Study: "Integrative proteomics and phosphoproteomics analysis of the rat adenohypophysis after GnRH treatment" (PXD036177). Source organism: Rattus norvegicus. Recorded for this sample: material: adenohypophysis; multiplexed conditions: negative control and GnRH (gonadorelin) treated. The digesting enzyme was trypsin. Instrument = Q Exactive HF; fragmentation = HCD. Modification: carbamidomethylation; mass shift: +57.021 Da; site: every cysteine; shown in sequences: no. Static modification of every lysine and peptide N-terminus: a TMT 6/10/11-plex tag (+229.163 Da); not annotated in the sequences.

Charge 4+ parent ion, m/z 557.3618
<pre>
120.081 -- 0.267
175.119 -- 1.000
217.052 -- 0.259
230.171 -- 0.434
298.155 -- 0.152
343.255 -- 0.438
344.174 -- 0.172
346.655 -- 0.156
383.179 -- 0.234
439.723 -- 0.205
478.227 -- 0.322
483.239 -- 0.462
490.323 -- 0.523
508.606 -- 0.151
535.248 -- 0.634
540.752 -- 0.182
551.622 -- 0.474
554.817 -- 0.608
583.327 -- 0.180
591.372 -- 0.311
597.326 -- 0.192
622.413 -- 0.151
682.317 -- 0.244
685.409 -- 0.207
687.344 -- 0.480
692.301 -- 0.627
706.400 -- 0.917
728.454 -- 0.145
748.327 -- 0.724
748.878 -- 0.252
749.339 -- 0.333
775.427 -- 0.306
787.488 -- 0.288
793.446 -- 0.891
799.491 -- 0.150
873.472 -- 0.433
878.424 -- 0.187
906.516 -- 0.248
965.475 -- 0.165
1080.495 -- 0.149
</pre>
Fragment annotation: 230.171 is whole tag | 343.255 is b1 | 622.413 is y8^2 | 728.454 is b5 | 787.488 is y6 | 799.491 is b6
Interpretation: LLQSGAALVKPGASVK [highly likely]
Formula: C93[13C]12H183N22[15N]3O26
Monoisotopic mass: 2225.4080 Da
Error: +4.5 ppm
Intensity explained: 11%
Bond coverage: 5 of 15
Protein: Ig-like domain-containing protein (A0ABK0L975)
Position in protein: 4-19
Species: Rattus norvegicus
Precursor neutral mass: 2225.418 Da
Stretches of unproven order: L2-G5, A7-L8, V9-K10, P11-K16